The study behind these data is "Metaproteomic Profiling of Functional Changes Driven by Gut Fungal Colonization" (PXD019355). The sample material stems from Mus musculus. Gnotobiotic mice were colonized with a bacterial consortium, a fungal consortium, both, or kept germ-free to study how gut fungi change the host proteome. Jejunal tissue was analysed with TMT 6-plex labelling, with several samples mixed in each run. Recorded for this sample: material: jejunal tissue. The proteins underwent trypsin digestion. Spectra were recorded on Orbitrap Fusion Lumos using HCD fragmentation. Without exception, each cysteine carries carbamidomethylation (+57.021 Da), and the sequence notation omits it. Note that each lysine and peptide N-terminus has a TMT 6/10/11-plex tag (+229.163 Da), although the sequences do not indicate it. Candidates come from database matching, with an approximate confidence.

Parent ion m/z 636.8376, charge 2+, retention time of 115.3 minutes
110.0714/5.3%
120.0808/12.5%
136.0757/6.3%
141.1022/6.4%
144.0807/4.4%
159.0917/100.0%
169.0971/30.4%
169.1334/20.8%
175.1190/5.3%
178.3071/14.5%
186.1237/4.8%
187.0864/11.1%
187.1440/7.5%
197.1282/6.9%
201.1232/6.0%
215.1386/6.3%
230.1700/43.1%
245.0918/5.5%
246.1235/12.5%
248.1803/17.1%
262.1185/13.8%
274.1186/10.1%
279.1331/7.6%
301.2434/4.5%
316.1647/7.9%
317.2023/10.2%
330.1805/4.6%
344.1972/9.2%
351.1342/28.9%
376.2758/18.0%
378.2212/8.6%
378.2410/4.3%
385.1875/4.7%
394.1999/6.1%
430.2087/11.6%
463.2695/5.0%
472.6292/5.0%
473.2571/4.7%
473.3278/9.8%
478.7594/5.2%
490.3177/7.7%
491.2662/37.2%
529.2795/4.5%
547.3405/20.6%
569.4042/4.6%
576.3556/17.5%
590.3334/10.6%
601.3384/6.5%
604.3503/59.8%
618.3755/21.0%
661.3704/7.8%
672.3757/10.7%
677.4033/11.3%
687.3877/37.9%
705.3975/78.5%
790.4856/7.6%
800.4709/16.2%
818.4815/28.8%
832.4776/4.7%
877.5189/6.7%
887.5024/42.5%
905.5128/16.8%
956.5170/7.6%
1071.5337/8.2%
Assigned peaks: {"317.2023": "b1+ +S", "491.2662": "b3+ +SS", "604.3503": "b4+ +L", "705.3975": "b5+ +T", "818.4815": "b6+ +L", "905.5128": "b7+ +S", "473.2571": "b3-H2O+", "687.3877": "b5-H2O+", "800.4709": "b6-H2O+", "887.5024": "b7-H2O+", "463.2695": "a3+", "576.3556": "a4+", "677.4033": "a5+", "790.4856": "a6+", "877.5189": "a7+", "187.1440": "int LT-CO", "197.1282": "int LT-H2O", "201.1232": "int SL", "215.1386": "int LT", "246.1235": "int SW-CO", "274.1186": "int SW", "136.0757": "Imm-Y", "159.0917": "Imm-W", "230.1700": "intact tag"}
Peptide: SSSLTLSWY - 0.99
Cleavages seen: 6 of 8; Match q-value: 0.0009; Protein: Myosin light chain kinase, smooth muscle (Mylk, Q6PDN3); Location: 1367-1375; Termini: one end was not made by the enzyme; Order not fixed by the main ion series: W8-Y9